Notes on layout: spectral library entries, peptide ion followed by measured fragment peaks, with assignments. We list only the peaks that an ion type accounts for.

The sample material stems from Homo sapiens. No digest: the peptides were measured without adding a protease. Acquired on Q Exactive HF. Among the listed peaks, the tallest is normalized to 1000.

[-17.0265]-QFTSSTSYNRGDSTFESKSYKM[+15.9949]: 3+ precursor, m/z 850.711
-----
1052.453; 1000 (y18^2)
958.422; 937 (y16^2)
360.156; 895 (b3)
1008.941; 874 (y17^2)
429.179; 670 (b4-H2O)
759.376; 620 (y6)
1095.967; 581 (y19^2)
926.423; 501 (y16-CH4SO^2)
1020.461; 451 (y18-CH4SO^2)
845.038; 413 (precursor-NH3^3)
544.253; 413 (y4)
1327.551; 389 (b12)
888.410; 375 (y7)
833.371; 361 (y14^2)
1035.488; 357 (y8)
914.916; 332 (y15^2)
231.113; 304 (a2)
294.144; 301 (y2)
516.211; 238 (b5-H2O)
447.186; 234 (b4)
518.246; 220 (y8^2)
824.388; 214 (y14-H2O^2)
1515.609; 203 (b14)
259.109; 202 (b2)
342.147; 200 (b3-H2O)
1000.457; 186 (y17-NH3^2)
949.409; 181 (y16-H2O^2)
1043.451; 166 (y18-H2O^2)
730.990; 160 (y19^3)
617.264; 160 (b6-H2O)
216.135; 156 (internal-SK)
1087.459; 156 (y19-NH3^2)
1223.545; 156 (y10)
999.936; 151 (y17-H2O^2)
332.162; 149 (a3)
776.358; 147 (y13^2)
1414.571; 147 (b13)
612.281; 136 (y10^2)
672.332; 134 (y5)
1138.492; 132 (b10-NH3)
704.282; 114 (b7-H2O)
-----
Confidence: 99%